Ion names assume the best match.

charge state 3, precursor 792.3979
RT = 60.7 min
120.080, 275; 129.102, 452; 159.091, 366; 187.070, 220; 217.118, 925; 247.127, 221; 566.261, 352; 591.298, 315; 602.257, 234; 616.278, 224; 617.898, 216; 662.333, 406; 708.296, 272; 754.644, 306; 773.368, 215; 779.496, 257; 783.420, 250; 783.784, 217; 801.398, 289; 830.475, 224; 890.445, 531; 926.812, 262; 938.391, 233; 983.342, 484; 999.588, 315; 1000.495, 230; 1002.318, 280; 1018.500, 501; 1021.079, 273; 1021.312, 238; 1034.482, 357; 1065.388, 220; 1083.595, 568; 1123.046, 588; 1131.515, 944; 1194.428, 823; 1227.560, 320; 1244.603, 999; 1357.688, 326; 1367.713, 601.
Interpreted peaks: 247.127 -> y2 | 566.261 -> b10++ | 591.298 -> y5 | 662.333 -> y6 | 773.368 -> y7-H2O | 801.398 -> b7 | 890.445 -> y8 | 1000.495 -> y9-H2O | 1018.500 -> y9 | 1131.515 -> b10 | 1227.560 -> b11-NH3 | 1244.603 -> b11 | 1357.688 -> b12
Plausible peptides: {"VSEDKEINSEIIQVEATDKDL": "very likely"}
PTMs: none | Monoisotopic mass: 2374.1751 Da | Intensity explained: 37% | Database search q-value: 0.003 | Observed mass: 2374.172 Da | Residues the ladder does not order: V1-I7, N8-E10, V14-E15, T17-K19, D20-L21

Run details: This one is from Bos taurus. Immunopeptidomics of Theileria parva-infected bovine lymphocyte cell lines with defined BoLA genotypes, to identify parasite peptides presented by BoLA-I and BoLA-DR as candidate T-cell antigens. These runs hold BoLA-DR (ILA-21) eluted peptides from individual cell lines, split into pooled odd and even HPLC fractions. The analysis was done without digesting the sample with a protease.